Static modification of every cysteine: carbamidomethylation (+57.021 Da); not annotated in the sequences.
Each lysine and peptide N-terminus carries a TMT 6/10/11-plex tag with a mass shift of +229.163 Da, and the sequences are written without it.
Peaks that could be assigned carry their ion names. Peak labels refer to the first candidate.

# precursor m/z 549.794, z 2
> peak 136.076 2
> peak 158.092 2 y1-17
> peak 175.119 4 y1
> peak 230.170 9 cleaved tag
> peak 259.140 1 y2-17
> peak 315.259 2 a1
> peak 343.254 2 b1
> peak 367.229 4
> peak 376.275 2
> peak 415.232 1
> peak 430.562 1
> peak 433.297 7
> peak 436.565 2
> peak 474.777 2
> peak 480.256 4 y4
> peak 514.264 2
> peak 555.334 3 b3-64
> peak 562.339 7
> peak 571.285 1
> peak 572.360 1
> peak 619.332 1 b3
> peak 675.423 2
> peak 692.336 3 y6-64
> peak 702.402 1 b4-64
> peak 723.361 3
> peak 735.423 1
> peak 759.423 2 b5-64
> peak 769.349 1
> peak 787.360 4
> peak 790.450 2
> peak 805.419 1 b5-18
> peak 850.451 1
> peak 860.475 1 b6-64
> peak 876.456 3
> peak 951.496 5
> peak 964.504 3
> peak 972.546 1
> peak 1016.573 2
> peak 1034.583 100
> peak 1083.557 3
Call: LM[+15.9949]EFGTR [highly likely, 90%]
Modifications: oxidation on M2
Calculated monoisotopic mass: 1097.5742 Da
Cleavages seen: 3 of 6
Measured neutral mass: 1097.573 Da

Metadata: The sample originates from Staphylococcus aureus. Sample conditions: tmt mix: ticagrelor doses and temperatures (2D thermal proteome profiling). Enzymatic digestion was performed using trypsin. What were the spectra measured on? Q Exactive.